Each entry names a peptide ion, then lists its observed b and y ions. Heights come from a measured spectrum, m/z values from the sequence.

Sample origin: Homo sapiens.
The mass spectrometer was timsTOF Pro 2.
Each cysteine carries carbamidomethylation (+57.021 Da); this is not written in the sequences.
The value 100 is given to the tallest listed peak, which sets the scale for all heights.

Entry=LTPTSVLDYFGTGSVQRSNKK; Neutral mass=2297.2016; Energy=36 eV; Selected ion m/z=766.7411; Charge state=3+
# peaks
1439.705/47.2 b14
1308.702/54.1 y12
1042.542/50.9 y19(2+)
994.016/70.2 y18(2+)
943.492/54.6 y17(2+)
850.442/37.3 y15(2+)
793.900/100.0 y14(2+)
736.386/11.8 y13(2+)
654.855/73.9 y12(2+)
632.384/64.0 y5

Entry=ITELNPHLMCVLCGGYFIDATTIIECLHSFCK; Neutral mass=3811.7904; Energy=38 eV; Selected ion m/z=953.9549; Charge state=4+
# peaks
1421.728/25.7 b12
1308.644/28.5 b11
1253.084/59.8 y21(2+)
1196.542/45.8 y20(2+)
1193.544/38.0 y9
1117.526/50.3 b19(2+)
1116.527/46.9 y19(2+)
1060.012/72.1 b18(2+)
977.974/32.4 y16(2+)
918.504/35.7 b8
904.440/13.4 y15(2+)
847.897/32.4 y14(2+)
791.387/76.0 y6
791.383/100.0 b13(2+)
711.368/10.1 b12(2+)
654.826/84.9 b11(2+)
605.291/69.8 b10(2+)
571.309/24.0 b5
457.266/48.0 b4

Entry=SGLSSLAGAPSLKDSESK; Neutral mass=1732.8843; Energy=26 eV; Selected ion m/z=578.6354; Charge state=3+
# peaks
1189.606/36.0 y12
990.510/48.7 y9
823.933/16.0 y17(2+)
806.425/25.3 y7
795.423/50.7 y16(2+)
744.389/27.3 b9
738.881/86.7 y15(2+)
695.365/100.0 y14(2+)
686.359/46.7 b15(2+)
651.849/78.7 y13(2+)
616.330/80.0 b7
595.307/80.7 y12(2+)
585.330/55.3 b13(2+)
565.246/66.0 y5
559.788/74.0 y11(2+)
545.293/32.0 b6
531.277/80.0 y10(2+)
495.759/42.7 y9(2+)
432.209/65.3 b5
345.177/13.3 b4
258.145/40.7 b3
234.145/72.0 y2

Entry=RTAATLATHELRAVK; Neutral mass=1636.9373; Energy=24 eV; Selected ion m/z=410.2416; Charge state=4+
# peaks
1137.674/14.6 y10
1024.590/20.5 y9
953.553/25.6 y8
852.505/32.2 y7
786.447/6.4 b8
715.446/93.8 y6
685.399/18.0 b7
619.864/57.3 y11(2+)
614.362/52.3 b6
586.404/33.1 y5
569.341/38.1 y10(2+)
512.799/100.0 y9(2+)
501.278/85.4 b5
477.280/52.1 y8(2+)
473.319/6.8 y4
426.756/85.4 y7(2+)
400.230/94.0 b4
358.227/28.5 y6(2+)
329.193/43.1 b3
317.218/30.4 y3
293.705/25.8 y5(2+)

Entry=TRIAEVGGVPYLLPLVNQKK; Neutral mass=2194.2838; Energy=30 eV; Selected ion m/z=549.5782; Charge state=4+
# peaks
1052.683/32.0 y9
961.049/68.0 b18(2+)
883.500/39.8 b9
826.515/62.2 y7
784.431/90.3 b8
763.459/67.0 y14(2+)
656.903/45.6 y11(2+)
616.378/100.0 y5
608.377/35.0 y10(2+)
571.320/10.7 b5
517.309/89.3 y4

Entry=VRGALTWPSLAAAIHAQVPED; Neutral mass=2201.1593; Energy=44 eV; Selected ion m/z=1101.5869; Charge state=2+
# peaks
1544.870/22.8 b15
1407.811/75.0 b14
1081.615/100.0 b10
795.363/80.4 y7
784.446/50.0 b7
658.304/52.2 y6
459.209/90.2 y4
360.140/100.0 y3

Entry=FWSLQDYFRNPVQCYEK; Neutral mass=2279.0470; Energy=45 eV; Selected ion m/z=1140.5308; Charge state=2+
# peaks
1243.589/74.6 b9
1193.573/7.9 y9
727.308/22.8 y5
599.249/100.0 y4
534.271/82.5 b4
439.219/53.5 y3
421.187/79.8 b3